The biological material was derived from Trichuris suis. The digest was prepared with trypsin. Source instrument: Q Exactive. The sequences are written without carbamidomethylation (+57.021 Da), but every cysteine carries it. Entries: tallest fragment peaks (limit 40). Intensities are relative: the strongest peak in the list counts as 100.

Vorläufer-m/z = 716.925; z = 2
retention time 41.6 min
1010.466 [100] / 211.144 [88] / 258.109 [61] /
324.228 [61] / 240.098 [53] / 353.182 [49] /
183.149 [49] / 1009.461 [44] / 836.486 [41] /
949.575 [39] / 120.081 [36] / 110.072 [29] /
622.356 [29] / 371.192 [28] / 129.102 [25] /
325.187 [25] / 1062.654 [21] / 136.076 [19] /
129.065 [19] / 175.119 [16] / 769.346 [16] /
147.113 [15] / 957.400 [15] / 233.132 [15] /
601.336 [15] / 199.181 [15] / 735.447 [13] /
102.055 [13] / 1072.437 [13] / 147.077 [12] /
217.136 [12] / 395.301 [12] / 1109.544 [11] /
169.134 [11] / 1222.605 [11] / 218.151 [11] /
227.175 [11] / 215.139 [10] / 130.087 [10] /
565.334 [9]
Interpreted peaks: 147.113 = y1, 218.151 = y2, 565.334 = y5, 622.356 = y6, 735.447 = y7, 836.486 = y8, 949.575 = y9, 1062.654 = y10, 258.109 = b2, 371.192 = b3, 129.102 = y1-H2O, 130.087 = y1-NH3, 240.098 = b2-H2O, 353.182 = b3-H2O, 102.055 = a1, 120.081 = F immonium
Leading candidate: EQIIITLGSFLAK 99%
Modified residues: none; Calculated mass: 1431.8337 Da; Bond coverage: 9 of 12; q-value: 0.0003; Measured neutral mass: 1431.835 Da